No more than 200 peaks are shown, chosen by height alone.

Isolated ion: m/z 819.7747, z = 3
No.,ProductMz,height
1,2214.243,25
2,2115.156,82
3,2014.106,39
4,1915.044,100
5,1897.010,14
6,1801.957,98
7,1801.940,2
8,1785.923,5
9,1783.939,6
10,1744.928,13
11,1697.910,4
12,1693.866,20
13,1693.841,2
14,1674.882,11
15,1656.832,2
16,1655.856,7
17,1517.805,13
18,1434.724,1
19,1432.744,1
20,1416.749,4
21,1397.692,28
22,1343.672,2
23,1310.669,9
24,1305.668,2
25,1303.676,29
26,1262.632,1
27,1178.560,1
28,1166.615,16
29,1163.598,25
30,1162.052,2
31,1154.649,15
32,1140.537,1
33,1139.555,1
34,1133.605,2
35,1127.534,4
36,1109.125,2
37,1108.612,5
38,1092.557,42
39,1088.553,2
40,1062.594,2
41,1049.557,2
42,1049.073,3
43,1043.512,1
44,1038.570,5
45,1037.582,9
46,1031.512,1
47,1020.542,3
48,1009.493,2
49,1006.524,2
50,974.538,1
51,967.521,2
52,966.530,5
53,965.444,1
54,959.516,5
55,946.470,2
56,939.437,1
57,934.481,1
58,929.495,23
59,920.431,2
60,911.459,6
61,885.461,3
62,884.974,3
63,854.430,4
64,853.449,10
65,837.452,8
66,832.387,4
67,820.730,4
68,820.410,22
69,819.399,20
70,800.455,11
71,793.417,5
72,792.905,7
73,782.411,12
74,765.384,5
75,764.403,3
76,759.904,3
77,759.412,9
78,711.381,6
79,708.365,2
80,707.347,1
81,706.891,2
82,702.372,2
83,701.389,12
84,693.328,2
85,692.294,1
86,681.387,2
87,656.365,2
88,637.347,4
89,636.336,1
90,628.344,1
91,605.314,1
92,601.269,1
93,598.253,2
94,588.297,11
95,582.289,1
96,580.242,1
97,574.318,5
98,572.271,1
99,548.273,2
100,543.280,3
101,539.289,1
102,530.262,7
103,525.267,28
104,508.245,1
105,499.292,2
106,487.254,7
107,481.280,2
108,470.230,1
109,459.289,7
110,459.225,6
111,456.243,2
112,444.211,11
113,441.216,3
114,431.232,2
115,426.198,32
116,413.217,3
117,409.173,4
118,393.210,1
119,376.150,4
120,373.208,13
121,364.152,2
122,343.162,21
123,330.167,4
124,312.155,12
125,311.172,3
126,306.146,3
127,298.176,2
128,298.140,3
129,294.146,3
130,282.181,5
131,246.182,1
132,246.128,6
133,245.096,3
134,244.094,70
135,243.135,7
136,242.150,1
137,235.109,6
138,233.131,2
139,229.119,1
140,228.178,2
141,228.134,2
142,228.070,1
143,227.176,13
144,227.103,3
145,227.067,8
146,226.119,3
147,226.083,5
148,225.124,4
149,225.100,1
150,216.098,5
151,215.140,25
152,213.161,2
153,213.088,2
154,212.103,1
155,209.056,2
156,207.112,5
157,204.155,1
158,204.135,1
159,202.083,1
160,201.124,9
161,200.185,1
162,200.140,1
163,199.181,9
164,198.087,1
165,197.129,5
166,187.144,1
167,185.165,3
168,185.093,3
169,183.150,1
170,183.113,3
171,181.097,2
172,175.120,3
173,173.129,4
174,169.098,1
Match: DQVTVIGAGVTLHEALAAHDQLAK (prob. 99%)
Mods: none; Molecular formula: C107H177N31O35; Calculated mass: 2456.3023 Da; Precursor error: -0.0 ppm; Intensity explained: 59%; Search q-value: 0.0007; Protein match: transketolase (tktb, Q6PHI8); Taxon: Danio rerio; Measured neutral mass: 2456.302 Da; Order taken from the database: D1-Q2, G9-V10, Q21-K24
Matched peaks: {"185.165": "int. VI-CO", "187.144": "int. TL-CO", "197.129": "int. TL-H2O", "200.140": "y(2)-H2O", "201.124": "y(2)-NH3", "213.161": "int. VI", "215.140": "int. TL", "216.098": "a(2)", "226.083": "b(2)-H2O", "227.067": "b(2)-NH3", "228.070": "b(2)-NH3 iso1", "228.134": "int. QV", "242.150": "int. QL", "244.094": "b(2)", "245.096": "b(2) iso1", "343.162": "b(3)", "426.198": "b(4)-H2O", "444.211": "b(4)", "459.289": "y(4)", "525.267": "b(5)-H2O", "543.280": "b(5)", "574.318": "y(5)", "637.347": "b(13)-H2O(2+)", "656.365": "b(6)", "702.372": "b(14)-NH3(2+)", "711.381": "y(6)", "759.412": "y(14)(2+)", "764.403": "y(7)-H2O", "765.384": "y(7)-NH3", "782.411": "y(7)", "837.452": "y(16)(2+)", "853.449": "y(8)", "966.530": "y(9)", "1020.542": "y(10)-NH3", "1037.582": "y(10)", "1049.073": "y(21)-H2O(2+)", "1049.557": "y(21)-NH3(2+)", "1154.649": "b(12)", "1166.615": "y(11)", "1303.676": "y(12)", "1416.749": "y(13)", "1517.805": "y(14)", "1655.856": "y(16)-H2O", "1744.928": "y(17)", "1783.939": "y(18)-H2O", "1801.957": "y(18)", "1897.010": "y(19)-H2O", "1915.044": "y(19)", "2014.106": "y(20)", "2115.156": "y(21)", "2214.243": "y(22)"}

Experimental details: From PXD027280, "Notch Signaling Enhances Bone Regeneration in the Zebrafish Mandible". Sample source (organism): Danio rerio. Conditions of this sample: material: regenerating mandible tissue. For digestion, trypsin was used. Instrument used: Q Exactive HF. Charge deconvolution was applied to those fragments whose charge was readable.